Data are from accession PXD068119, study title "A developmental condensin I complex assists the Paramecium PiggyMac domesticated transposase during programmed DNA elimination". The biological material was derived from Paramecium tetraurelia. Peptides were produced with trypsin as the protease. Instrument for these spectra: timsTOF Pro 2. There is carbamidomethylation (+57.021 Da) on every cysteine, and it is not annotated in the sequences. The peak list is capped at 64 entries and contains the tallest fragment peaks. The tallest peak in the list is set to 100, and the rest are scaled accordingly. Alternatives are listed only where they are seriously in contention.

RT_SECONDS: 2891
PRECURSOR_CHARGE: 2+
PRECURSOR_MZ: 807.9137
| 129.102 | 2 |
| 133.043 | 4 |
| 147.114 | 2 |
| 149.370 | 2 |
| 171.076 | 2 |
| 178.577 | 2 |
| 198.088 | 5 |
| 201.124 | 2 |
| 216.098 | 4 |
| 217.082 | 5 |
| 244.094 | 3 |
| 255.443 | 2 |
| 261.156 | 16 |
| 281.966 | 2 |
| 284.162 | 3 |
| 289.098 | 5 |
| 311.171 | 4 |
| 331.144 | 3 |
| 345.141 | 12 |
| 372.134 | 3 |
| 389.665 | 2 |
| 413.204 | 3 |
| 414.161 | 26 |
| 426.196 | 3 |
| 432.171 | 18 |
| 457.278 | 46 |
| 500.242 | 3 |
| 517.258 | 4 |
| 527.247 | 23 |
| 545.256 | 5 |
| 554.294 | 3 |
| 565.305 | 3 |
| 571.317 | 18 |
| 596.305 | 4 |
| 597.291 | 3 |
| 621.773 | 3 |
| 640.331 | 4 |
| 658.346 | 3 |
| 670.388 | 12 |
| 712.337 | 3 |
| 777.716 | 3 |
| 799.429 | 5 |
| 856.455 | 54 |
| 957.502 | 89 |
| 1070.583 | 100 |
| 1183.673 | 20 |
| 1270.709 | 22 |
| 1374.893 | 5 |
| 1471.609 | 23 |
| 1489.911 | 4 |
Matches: {"TDQSILTGEVNPVNK": 0.90}
Mods: none
Elemental formula: C68H115N19O26
Calculated monoisotopic mass: 1613.8261 Da
Share of listed intensity explained: 84%
Cleavages seen: 12 of 14
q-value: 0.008
Residues whose order the peaks leave open: T1-D2, P12-V13
Peak assignments: [(1070.583, "y10"), (957.502, "y9"), (856.455, "y8"), (457.278, "y4"), (414.161, "b4-H2O"), (527.247, "b5-H2O"), (1270.709, "y12"), (1183.673, "y11"), (432.171, "b4"), (571.317, "y5"), (261.156, "y2"), (345.141, "b3"), (670.388, "y6"), (545.256, "b5"), (799.429, "y7"), (217.082, "b2"), (198.088, "internal-QS-H2O"), (311.171, "internal-VNP"), (640.331, "b6-H2O"), (216.098, "internal-QS"), (554.294, "y5-NH3"), (244.094, "internal-DQ"), (658.346, "b6"), (129.102, "y1-H2O"), (147.114, "y1"), (201.124, "internal-SI")]